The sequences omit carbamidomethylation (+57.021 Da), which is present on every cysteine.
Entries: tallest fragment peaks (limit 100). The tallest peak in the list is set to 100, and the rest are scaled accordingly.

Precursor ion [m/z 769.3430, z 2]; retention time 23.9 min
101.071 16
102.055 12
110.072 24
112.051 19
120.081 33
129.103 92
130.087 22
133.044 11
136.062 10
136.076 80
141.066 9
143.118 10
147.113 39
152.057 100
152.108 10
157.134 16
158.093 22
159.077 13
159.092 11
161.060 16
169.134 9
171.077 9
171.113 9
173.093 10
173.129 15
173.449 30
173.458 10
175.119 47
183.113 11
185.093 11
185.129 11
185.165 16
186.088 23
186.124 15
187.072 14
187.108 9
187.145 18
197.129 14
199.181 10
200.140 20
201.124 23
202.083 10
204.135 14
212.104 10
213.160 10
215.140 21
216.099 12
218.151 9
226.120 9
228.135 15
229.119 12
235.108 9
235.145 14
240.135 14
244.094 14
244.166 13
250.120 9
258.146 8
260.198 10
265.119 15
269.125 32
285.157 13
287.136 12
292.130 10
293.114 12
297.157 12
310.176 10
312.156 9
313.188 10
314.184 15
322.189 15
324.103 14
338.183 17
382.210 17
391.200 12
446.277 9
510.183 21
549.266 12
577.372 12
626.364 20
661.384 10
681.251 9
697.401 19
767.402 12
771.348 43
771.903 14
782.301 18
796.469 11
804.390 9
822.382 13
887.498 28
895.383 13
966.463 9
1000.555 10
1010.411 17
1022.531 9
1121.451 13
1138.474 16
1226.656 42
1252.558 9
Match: NATIQDITCDSDGK
Probability correct: 99%
Modified residues: only the fixed ones
Molecular formula: C60H100N18O27S
Calculated monoisotopic mass: 1536.6726 Da
Error: -0.8 ppm
Explained intensity: 24%
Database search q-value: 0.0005
Neutral mass: 1536.671 Da
Stretches of unproven order: N1-A2, C9-D12
Peak annotations:
147.11 → y1
204.14 → y2
681.25 → y6
782.30 → y7
895.38 → y8
1010.41 → y9
1138.47 → y10
186.09 → b2
287.14 → b3
129.10 → y1-H2O
130.09 → y1-NH3
186.12 → y2-H2O
187.11 → y2-NH3
1121.45 → y10-NH3
269.13 → b3-H2O
382.21 → b4-H2O
158.09 → a2
101.07 → Q immonium
133.04 → C(cam) immonium

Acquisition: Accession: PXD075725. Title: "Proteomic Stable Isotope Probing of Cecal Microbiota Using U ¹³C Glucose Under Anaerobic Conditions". The sample: organism: mouse cecal microbiota; treatment: 100% U-13C glucose labelling; medium: deoxygenated M9 medium with 0.3 g/L sodium thioglycolate; setting: anaerobic incubation. The digest was prepared with trypsin. Instrument: Orbitrap Fusion Lumos; fragmentation: HCD.